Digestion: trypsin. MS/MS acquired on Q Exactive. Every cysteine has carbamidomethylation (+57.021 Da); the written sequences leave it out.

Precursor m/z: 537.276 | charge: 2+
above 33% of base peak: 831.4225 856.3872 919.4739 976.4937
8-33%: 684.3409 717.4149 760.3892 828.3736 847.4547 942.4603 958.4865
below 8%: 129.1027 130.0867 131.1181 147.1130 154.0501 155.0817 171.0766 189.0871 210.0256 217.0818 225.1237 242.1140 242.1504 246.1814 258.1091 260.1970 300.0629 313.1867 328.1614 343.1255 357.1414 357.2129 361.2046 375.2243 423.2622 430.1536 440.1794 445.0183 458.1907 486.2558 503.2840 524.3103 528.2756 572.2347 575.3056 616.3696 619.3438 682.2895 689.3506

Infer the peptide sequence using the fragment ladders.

The precursor is at m/z 537.276, its charge is 2+, and its neutral mass is 1072.537 Da.

y ladder (C-terminus first), start = water + proton (19.018):
y1 147.1130: +128.0952 = K
y2 246.1814: +99.0684 = V
y3 375.2243: +129.0429 = E
y4 503.2840: +128.0597 = Q
y5 616.3696: +113.0856 = L/I
y6 717.4149: +101.0453 = T
y8 919.4739: +202.0590 = a gap that could be A + M, or D + S
y9 976.4937: +57.0198 = G
What remains between the final y ion and the whole peptide (MH+)? 97.05 = P

Reading the b ions from the N-terminus, with a proton (1.007) as the start:
b2 155.0817: +154.0744 = a gap that could be G + P
b3 242.1140: +87.0323 = S
b4 357.1414: +115.0274 = D
b5 458.1907: +101.0493 = T
b? 828.3736: +370.1829 = residues not identified by this step
Remainder from the last b ion to MH+ minus water: 227.16 = a gap that could be K + V

The spectrum is assigned to PGSDTLQEVK, calculated mass 1072.540 Da. The ladders do not distinguish L from I.

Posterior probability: 0.99
Ion assignments: 129.1027 is y1-H2O | 130.0867 is y1-NH3 | 147.1130 is y1 | 155.0817 is b2 | 189.0871 is internal-DT-CO | 217.0818 is internal-DT | 242.1140 is b3 | 242.1504 is internal-LQ | 246.1814 is y2 | 258.1091 is internal-QE | 357.1414 is b4 | 357.2129 is y3-H2O | 375.2243 is y3 | 440.1794 is b5-H2O | 458.1907 is b5 | 486.2558 is y4-NH3 | 503.2840 is y4 | 528.2756 is precursor-H2O²⁺ | 616.3696 is y5 | 717.4149 is y6 | 828.3736 is b8 | 919.4739 is y8 | 958.4865 is y9-H2O | 976.4937 is y9